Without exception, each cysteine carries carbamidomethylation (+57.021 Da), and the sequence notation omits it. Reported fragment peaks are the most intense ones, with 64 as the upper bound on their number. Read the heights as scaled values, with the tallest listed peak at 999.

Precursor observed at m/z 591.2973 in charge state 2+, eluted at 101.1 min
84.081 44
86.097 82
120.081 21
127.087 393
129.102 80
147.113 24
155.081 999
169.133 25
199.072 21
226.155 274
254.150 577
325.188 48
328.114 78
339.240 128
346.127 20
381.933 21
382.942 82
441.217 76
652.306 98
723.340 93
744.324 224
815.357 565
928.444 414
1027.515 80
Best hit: GPVIASTDYMK, 0.99
Modifications: none; Calculated monoisotopic mass: 1180.5798 Da; Matched intensity: 86%; Bonds covered: 6 of 10; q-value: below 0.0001; Protein match: Pyruvate dehydrogenase E1 component (aceE, Q88QZ5); Order not shown by the fragments: G1-P2, S6-D8, Y9-M10
Peak assignments: 155.081 (b2), 254.150 (b3), 815.357 (y7), 928.444 (y8), 127.087 (a2), 226.155 (a3), 744.324 (y6), 86.097 (Imm-L/I), 1027.515 (y9), 129.102 (y1-H2O), 441.217 (y3), 84.081 (Imm-K-NH3), 147.113 (y1)

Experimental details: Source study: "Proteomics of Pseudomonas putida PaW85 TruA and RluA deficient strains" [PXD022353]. Sampled organism(s): Pseudomonas putida KT2440. Sample details: strain: PaW85 (KT2440 isogenic); material: whole cells; genotype: truA deletion; medium: M9 glucose + casamino acids; time: mid-log phase. Cleaved with trypsin. MS/MS acquired on LTQ Orbitrap XL.